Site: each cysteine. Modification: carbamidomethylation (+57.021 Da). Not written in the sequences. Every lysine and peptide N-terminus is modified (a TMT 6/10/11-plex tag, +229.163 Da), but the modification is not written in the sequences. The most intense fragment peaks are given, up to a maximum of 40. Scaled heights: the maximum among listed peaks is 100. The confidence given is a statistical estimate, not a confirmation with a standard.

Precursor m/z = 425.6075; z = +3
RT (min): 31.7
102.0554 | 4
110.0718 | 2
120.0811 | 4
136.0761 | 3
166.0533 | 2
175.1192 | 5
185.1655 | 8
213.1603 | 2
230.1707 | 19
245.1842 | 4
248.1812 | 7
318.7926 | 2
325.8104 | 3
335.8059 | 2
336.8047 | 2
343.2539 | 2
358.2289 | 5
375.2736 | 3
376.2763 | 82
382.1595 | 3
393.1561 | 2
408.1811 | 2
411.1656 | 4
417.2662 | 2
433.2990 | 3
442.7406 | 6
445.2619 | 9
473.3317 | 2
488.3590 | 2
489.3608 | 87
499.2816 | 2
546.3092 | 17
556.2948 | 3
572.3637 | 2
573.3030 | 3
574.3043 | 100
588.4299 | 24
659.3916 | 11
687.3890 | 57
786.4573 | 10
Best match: GASEIVLK - 98%
Mods: only the fixed ones
Molecular formula: C52[13C]8H105N11[15N]2O16
Calculated monoisotopic mass: 1273.8011 Da
Matched intensity: 87%
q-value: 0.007
Organism: Mus musculus
Observed mass: 1273.801 Da
Order not fixed by the main ion series: G1-A2
Fragment assignments: 574.3043: b4, 489.3608: y2, 376.2763: y1, 687.3890: b5, 588.4299: y3, 230.1707: cleaved tag, 546.3092: a4, 659.3916: a5, 786.4573: b6, 445.2619: b3, 185.1655: IV-CO internal, 358.2289: b2, 102.0554: E immonium, 245.1842: y2++, 556.2948: b4-H2O, 417.2662: a3, 213.1603: IV internal

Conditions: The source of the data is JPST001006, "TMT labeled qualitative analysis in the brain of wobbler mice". Biological source: Mus musculus. Sample conditions: material: brain; tmt mix: wobbler and wild type; fraction: 12. The protease used was trypsin. Data acquired on Q Exactive.